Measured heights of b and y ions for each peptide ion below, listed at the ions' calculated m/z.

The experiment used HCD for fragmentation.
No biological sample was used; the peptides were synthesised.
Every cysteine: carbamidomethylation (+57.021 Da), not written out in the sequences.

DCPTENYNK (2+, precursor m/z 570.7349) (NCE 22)
    261.156[1] = y(2)
    276.065[57] = b(2)
    433.206[36] = y(7)^2+
    513.221[4] = y(8)^2+
    538.262[2] = y(4)
    667.305[2] = y(5)
    768.352[3] = y(6)
    865.405[100] = y(7)

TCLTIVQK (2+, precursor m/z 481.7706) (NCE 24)
    147.113[10] = y(1)
    262.086[66] = b(2)
    275.171[8] = y(2)
    374.240[11] = y(3)
    375.170[10] = b(3)
    431.247[22] = y(7)^2+
    476.217[4] = b(4)
    487.324[9] = y(4)
    588.372[46] = y(5)
    589.301[2] = b(5)
    688.370[2] = b(6)
    701.456[100] = y(6)
    861.486[7] = y(7)

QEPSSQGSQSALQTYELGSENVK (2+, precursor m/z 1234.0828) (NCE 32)
    147.113[14] = y(1)
    246.181[12] = y(2)
    258.108[28] = b(2)
    355.161[7] = b(3)
    360.224[25] = y(3)
    442.193[5] = b(4)
    489.267[15] = y(4)
    529.225[6] = b(5)
    576.299[24] = y(5)
    633.320[100] = y(6)
    657.284[9] = b(6)
    714.305[4] = b(7)
    746.404[72] = y(7)
    801.337[6] = b(8)
    875.447[50] = y(8)
    877.434[4] = y(16)^2+
    929.396[5] = b(9)
    1038.510[47] = y(9)
    1087.465[7] = b(11)
    1105.532[62] = y(21)^2+
    1139.558[70] = y(10)
    1267.616[52] = y(11)
    1380.701[45] = y(12)
    1451.738[27] = y(13)
    1538.770[37] = y(14)
    1666.828[9] = y(15)
    1753.860[7] = y(16)
    1810.882[20] = y(17)

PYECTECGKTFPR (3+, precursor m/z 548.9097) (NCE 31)
    175.119[10] = y(1)
    261.123[31] = b(2)
    272.172[19] = y(2)
    324.695[2] = y(5)^2+
    353.206[2] = y(6)^2+
    390.166[14] = b(3)
    419.240[17] = y(3)
    433.221[21] = y(7)^2+
    497.742[4] = y(8)^2+
    520.288[49] = y(4)
    548.266[43] = y(9)^2+
    550.197[5] = b(4)
    628.282[68] = y(10)^2+
    648.383[8] = y(5)
    651.244[2] = b(5)
    692.803[92] = y(11)^2+
    705.404[26] = y(6)
    774.334[100] = y(12)^2+
    780.287[3] = b(6)
    865.435[23] = y(7)
    994.477[12] = y(8)
    1095.525[13] = y(9)
    1255.556[7] = y(10)

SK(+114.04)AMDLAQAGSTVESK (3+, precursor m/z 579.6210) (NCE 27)
    147.113[5] = y(1)
    234.145[13] = y(2)
    324.145[3] = b(5)^2+
    330.177[6] = b(2)
    363.187[10] = y(3)
    380.687[14] = b(6)^2+
    389.701[2] = y(8)^2+
    401.214[5] = b(3)
    416.205[25] = b(7)^2+
    453.730[7] = y(9)^2+
    462.256[8] = y(4)
    480.234[11] = b(8)^2+
    515.753[10] = b(9)^2+
    532.255[5] = b(4)
    544.264[3] = b(10)^2+
    563.304[11] = y(5)
    647.282[34] = b(5)
    650.336[19] = y(6)
    707.357[100] = y(7)
    760.366[84] = b(6)
    778.394[89] = y(8)
    831.403[53] = b(7)
    906.453[24] = y(9)
    959.461[11] = b(8)
    977.490[4] = y(10)

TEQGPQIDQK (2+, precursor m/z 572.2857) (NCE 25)
    147.113[12] = y(1)
    231.098[64] = b(2)
    275.171[26] = y(2)
    359.156[25] = b(3)
    364.701[4] = y(6)^2+
    390.198[34] = y(3)
    416.178[13] = b(4)
    457.241[93] = y(8)^2+
    503.282[14] = y(4)
    521.762[6] = y(9)^2+
    631.341[2] = y(5)
    641.289[4] = b(6)
    728.394[36] = y(6)
    754.373[11] = b(7)
    785.415[100] = y(7)
    869.400[14] = b(8)
    913.474[52] = y(8)
    997.458[4] = b(9)

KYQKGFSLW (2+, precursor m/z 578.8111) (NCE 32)
    205.097[100] = y(1)
    292.166[10] = b(2)
    318.181[27] = y(2)
    405.213[9] = y(3)
    420.224[26] = b(3)
    476.766[10] = b(8)^2+
    548.319[14] = b(4)
    605.341[4] = b(5)
    609.303[2] = y(5)
    737.398[19] = y(6)
    752.409[16] = b(6)
    839.441[30] = b(7)
    865.457[17] = y(7)
    952.525[68] = b(8)
    1028.520[33] = y(8)

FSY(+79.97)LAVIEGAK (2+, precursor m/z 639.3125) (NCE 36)
    147.113[28] = y(1)
    218.150[12] = y(2)
    235.108[29] = b(2)
    275.171[73] = y(3)
    404.214[75] = y(4)
    478.137[47] = b(3)
    517.298[92] = y(5)
    565.778[5] = y(10)^2+
    591.221[13] = b(4)
    616.366[61] = y(6)
    662.259[9] = b(5)
    687.404[100] = y(7)
    761.327[5] = b(6)
    800.488[65] = y(8)
    1043.517[32] = y(9)
    1130.549[27] = y(10)

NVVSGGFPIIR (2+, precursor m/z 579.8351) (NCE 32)
    175.119[8] = y(1)
    214.119[86] = b(2)
    288.203[2] = y(2)
    313.187[24] = b(3)
    400.219[2] = b(4)
    498.340[17] = y(4)
    645.408[4] = y(5)
    702.430[10] = y(6)
    759.451[32] = y(7)
    846.483[100] = y(8)
    945.552[84] = y(9)

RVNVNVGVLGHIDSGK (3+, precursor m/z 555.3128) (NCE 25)
    291.166[50] = y(3)
    370.220[50] = b(3)
    413.725[50] = y(8)^2+
    419.748[25] = b(8)^2+
    583.331[25] = b(5)
    687.386[100] = b(13)^2+
    713.358[100] = y(7)
    739.421[75] = b(7)
    826.442[75] = y(8)
    838.489[75] = b(8)